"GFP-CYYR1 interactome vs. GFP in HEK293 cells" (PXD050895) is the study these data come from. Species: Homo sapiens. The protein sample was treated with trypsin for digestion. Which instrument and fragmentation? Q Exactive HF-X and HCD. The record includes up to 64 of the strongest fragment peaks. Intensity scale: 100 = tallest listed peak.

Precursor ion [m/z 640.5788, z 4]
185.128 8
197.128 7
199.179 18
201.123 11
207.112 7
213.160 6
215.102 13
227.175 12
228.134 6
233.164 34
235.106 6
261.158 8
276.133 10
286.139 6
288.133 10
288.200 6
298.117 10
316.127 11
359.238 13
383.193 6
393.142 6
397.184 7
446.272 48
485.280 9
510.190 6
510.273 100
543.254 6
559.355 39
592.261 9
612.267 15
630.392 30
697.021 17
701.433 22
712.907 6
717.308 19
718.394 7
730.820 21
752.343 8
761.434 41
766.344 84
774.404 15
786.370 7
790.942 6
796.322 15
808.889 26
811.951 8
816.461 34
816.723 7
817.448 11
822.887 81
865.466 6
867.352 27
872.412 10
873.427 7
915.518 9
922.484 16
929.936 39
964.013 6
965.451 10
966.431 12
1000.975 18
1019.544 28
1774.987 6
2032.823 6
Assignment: NRPEDYQGGRTGEAIVDAALSALR (fairly confident)
Molecular formula: C107H175N35O38
Calculated mass: 2558.2837 Da
Error: +0.9 ppm
Intensity explained: 47%
Bond coverage: 11 of 23
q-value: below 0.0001
Protein: Protein disulfide-isomerase A6 (PDIA6, Q15084)
Location: 109-132
Stretches of unproven order: N1-D5, Y6-E13, L23-R24
Annotated peaks:
- 766.34: b14++
- 822.89: b15++
- 446.27: y4
- 559.36: y5
- 929.94: b17++
- 816.46: y8
- 630.39: y6
- 701.43: y7
- 730.82: b13++
- 1000.98: b19++
- 612.27: b5
- 359.24: y3
- 215.10: VD internal
- 201.12: LS internal
- 965.45: b18++
- 872.41: b16++
- 915.52: y9
- 185.13: AI internal
- 286.14: VDA internal
- 288.20: y2
- 213.16: IV internal